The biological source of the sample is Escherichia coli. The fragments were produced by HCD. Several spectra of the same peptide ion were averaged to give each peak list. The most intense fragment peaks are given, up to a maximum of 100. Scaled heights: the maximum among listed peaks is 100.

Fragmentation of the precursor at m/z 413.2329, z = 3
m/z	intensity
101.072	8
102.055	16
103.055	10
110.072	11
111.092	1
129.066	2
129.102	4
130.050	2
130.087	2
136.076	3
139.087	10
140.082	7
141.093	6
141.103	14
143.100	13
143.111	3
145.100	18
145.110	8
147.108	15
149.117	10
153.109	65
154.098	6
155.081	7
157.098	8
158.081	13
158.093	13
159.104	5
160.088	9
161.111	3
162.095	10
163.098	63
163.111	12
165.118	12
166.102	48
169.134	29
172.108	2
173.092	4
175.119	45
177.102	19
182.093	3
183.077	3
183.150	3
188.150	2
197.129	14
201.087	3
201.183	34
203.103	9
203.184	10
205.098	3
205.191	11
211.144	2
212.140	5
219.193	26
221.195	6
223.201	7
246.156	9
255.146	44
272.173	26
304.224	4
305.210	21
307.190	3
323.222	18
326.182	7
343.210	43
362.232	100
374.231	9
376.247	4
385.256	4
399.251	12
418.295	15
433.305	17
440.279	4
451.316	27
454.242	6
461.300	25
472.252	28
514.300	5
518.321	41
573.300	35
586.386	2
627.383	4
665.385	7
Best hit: (+304.21)-GVGFTEAPR
Assignment confidence: 99%
Modifications: an iTRAQ 8-plex tag on the N-terminus
Formula: C48[13C]7H88N15[15N]O16
From protein: Hydrogenase-1 large chain (hyaB, P0ACD8)
Taxon: Escherichia coli
Labelled peaks: y1 175.12; y2 272.17; y3 343.21; y3²⁺ 172.11; y4 472.25; y5 573.30; b1 362.23; b2 461.30; b3 518.32; b4 665.39; y1-NH3 158.09; y2-NH3 255.15; y3-NH3 326.18; y4-H2O 454.24; a2 433.31; immonium E 102.06; intact tag 305.21